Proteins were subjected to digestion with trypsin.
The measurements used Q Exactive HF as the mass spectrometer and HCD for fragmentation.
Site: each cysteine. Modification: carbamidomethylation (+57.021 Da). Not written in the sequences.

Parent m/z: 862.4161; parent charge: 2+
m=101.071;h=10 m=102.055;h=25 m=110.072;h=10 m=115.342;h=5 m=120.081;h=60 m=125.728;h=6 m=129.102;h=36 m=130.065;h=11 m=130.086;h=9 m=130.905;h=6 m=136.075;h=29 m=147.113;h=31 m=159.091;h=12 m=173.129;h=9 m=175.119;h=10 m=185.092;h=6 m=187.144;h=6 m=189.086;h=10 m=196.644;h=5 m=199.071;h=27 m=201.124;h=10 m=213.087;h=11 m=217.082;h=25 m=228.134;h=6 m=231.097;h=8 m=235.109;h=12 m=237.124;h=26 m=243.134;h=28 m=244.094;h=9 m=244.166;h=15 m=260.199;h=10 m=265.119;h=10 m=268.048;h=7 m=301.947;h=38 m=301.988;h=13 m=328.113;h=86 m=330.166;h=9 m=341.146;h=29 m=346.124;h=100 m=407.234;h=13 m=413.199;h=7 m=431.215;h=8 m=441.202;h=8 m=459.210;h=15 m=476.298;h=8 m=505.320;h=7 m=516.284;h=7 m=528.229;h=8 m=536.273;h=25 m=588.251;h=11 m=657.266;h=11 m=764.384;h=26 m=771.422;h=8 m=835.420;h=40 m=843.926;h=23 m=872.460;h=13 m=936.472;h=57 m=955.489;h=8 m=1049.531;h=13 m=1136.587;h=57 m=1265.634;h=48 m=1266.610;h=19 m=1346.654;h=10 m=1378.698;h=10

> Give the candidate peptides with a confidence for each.
1. DTEIESLTAEVEM(ox)LK 99%

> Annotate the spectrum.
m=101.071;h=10[unknown] m=102.055;h=25[imm(E)] m=110.072;h=10[unknown] m=115.342;h=5[unknown] m=120.081;h=60[unknown] m=125.728;h=6[unknown] m=129.102;h=36[y_1-H2O] m=130.065;h=11[unknown] m=130.086;h=9[y_1-NH3] m=130.905;h=6[unknown] m=136.075;h=29[unknown] m=147.113;h=31[y_1] m=159.091;h=12[unknown] m=173.129;h=9[int. SL-CO] m=175.119;h=10[unknown] m=185.092;h=6[unknown] m=187.144;h=6[unknown] m=189.086;h=10[a_2] m=196.644;h=5[unknown] m=199.071;h=27[b_2-H2O] m=201.124;h=10[int. SL] m=213.087;h=11[int. TE-H2O] m=217.082;h=25[b_2] m=228.134;h=6[unknown] m=231.097;h=8[int. TE] m=235.109;h=12[unknown] m=237.124;h=26[unknown] m=243.134;h=28[int. EI] m=244.094;h=9[unknown] m=244.166;h=15[unknown] m=260.199;h=10[y_2] m=265.119;h=10[unknown] m=268.048;h=7[unknown] m=301.947;h=38[unknown] m=301.988;h=13[unknown] m=328.113;h=86[b_3-H2O] m=330.166;h=9[int. IES] m=341.146;h=29[unknown] m=346.124;h=100[b_3] m=407.234;h=13[y_3] m=413.199;h=7[unknown] m=431.215;h=8[a_4] m=441.202;h=8[b_4-H2O] m=459.210;h=15[b_4] m=476.298;h=8[unknown] m=505.320;h=7[unknown] m=516.284;h=7[y_9-H2O^2] m=528.229;h=8[unknown] m=536.273;h=25[y_4] m=588.251;h=11[b_5] m=657.266;h=11[b_6-H2O] m=764.384;h=26[y_6] m=771.422;h=8[y_7-CH4SO] m=835.420;h=40[y_7] m=843.926;h=23[unknown] m=872.460;h=13[unknown] m=936.472;h=57[y_8] m=955.489;h=8[unknown] m=1049.531;h=13[unknown] m=1136.587;h=57[y_10] m=1265.634;h=48[y_11] m=1266.610;h=19[unknown] m=1346.654;h=10[unknown] m=1378.698;h=10[y_12]

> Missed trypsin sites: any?
There are none.